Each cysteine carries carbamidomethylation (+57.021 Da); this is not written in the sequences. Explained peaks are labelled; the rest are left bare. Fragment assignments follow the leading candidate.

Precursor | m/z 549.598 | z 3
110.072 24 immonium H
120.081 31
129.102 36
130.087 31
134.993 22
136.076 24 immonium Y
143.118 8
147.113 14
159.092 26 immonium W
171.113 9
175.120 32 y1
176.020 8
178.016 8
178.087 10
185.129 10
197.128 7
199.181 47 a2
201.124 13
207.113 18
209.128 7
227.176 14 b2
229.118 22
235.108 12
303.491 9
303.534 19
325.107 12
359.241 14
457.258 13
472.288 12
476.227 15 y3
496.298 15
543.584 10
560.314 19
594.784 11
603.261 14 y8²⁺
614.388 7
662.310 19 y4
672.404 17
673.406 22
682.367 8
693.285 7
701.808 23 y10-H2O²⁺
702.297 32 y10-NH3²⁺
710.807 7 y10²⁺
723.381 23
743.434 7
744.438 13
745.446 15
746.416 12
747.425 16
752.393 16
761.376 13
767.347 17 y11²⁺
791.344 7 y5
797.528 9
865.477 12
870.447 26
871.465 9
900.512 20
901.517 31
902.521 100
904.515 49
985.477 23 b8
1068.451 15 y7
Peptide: LLQSHNYEWWDR 99%
PTMs: none; Backbone bonds with an ion: 8 of 11; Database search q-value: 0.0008; Protein match: YwhD family protein (KB449_28310, A0ABT6TPV0); Observed mass: 1645.772 Da

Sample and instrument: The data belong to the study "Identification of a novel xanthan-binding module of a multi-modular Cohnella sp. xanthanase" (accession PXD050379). Species of origin: Cohnella sp. Conditions of this sample: strain: 56 VKM B-36720; genome: JAZDQE000000000; material: culture supernatant (secretome); extract: in-gel tryptic digest. The proteins had been digested by trypsin. The fragmentation method was HCD, and the measurements were made on Q Exactive HF.